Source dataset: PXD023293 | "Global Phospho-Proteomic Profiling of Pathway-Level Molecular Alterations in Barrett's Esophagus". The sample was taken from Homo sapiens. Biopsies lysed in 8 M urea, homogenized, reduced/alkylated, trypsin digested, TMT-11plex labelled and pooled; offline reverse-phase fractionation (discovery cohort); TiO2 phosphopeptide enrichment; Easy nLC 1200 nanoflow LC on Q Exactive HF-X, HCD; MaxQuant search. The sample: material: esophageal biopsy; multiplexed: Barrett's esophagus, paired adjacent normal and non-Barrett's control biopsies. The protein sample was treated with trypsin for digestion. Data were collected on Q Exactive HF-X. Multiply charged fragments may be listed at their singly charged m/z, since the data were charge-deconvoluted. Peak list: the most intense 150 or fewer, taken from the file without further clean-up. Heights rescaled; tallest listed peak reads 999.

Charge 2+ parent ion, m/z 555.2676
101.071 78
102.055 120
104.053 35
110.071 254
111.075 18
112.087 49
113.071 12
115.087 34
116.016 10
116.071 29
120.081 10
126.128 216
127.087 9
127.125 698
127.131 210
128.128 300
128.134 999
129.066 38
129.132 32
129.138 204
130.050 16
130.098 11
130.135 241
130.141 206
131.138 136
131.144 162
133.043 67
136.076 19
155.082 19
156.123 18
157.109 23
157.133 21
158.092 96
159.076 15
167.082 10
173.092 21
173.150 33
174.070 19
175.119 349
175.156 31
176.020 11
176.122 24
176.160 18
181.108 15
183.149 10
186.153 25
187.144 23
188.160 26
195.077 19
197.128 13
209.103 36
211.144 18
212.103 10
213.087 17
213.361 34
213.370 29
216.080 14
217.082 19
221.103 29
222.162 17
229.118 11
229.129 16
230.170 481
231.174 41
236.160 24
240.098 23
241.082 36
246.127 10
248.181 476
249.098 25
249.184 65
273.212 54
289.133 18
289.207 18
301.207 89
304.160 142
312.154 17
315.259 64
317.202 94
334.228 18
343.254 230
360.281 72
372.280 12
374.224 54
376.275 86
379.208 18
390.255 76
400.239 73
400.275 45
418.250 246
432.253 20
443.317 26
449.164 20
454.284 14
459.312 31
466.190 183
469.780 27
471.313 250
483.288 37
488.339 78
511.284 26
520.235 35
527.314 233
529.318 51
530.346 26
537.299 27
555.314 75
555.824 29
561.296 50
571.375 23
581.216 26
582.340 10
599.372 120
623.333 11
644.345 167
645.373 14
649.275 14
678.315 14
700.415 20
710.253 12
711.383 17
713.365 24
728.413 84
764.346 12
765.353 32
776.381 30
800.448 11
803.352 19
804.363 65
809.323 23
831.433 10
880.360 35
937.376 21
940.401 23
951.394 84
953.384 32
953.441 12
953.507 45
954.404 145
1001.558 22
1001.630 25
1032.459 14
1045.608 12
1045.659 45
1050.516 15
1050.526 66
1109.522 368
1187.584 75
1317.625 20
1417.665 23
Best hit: (tmt)-AVEDC(cam)MR, good, 95%
Formula: C41[13C]4H77N12[15N]O15S2; Theoretical neutral mass: 1108.5208 Da; Precursor mass error: -0.1 ppm; Intensity explained: 52%; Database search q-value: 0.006
Peaks accounted for:
128.134 tag reporter
127.125 tag reporter
230.170 intact tag
1109.522 precursor
175.119 y1
128.128 tag reporter
130.135 tag reporter
126.128 tag reporter
127.131 tag reporter
130.141 tag reporter
129.138 tag reporter
466.190 y3
644.345 b4
131.144 tag reporter
131.138 tag reporter
102.055 immonium E
158.092 y1-NH3
301.207 b1
133.043 immonium C(cam)
273.212 a1
529.318 b3
112.087 immonium R-NH3
400.275 b2
231.174 intact tag+i
104.053 immonium M
129.132 tag reporter
581.216 y4
176.122 y1+i
157.109 y1-H2O
809.323 y6
449.164 y3-NH3
289.133 y2-NH3
710.253 y5
372.280 a2